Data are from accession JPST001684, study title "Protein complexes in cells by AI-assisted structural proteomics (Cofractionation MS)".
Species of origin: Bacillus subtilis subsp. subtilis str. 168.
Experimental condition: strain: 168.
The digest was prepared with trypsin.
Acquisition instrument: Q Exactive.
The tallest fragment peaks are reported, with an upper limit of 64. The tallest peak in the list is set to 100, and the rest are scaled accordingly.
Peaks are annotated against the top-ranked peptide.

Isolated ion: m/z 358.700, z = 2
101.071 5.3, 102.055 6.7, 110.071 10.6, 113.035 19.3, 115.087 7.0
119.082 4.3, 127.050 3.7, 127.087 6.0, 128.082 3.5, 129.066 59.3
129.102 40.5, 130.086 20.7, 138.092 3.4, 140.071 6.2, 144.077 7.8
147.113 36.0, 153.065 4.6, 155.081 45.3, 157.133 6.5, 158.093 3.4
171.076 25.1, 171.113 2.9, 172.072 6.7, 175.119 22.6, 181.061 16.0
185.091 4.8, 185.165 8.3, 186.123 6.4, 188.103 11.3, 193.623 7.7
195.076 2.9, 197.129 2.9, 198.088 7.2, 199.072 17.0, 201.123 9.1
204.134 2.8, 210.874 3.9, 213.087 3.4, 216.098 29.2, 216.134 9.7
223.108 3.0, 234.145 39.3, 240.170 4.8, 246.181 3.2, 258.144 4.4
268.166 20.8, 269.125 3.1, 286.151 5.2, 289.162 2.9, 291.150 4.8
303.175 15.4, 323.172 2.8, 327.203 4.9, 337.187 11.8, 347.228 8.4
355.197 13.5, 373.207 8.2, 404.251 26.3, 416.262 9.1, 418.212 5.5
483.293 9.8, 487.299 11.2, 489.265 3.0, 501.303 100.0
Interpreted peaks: 147.113 (y1) | 234.145 (y2) | 347.228 (y3) | 404.251 (y4) | 501.303 (y5) | 216.098 (b2) | 129.102 (y1-H2O) | 130.086 (y1-NH3) | 216.134 (y2-H2O) | 193.623 (y4-H2O^2+) | 483.293 (y5-H2O) | 198.088 (b2-H2O) | 199.072 (b2-NH3) | 188.103 (a2) | 258.144 (int(GLS)) | 268.166 (int(PGL)) | 269.125 (int(NPG)) | 355.197 (int(PGLS))
Proposed peptides:
  TNPGLSK (confidence 90%)
Formula: C30H53N9O11 | Monoisotopic mass: 715.3865 Da | Intensity explained: 49% | Cleavages seen: 5 of 6 | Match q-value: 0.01 | Protein: General stress protein 16U (yceD, P80875) | Location: 16-22 | Taxon: Bacillus subtilis | Measured neutral mass: 715.385 Da | Order not shown by the fragments: T1-N2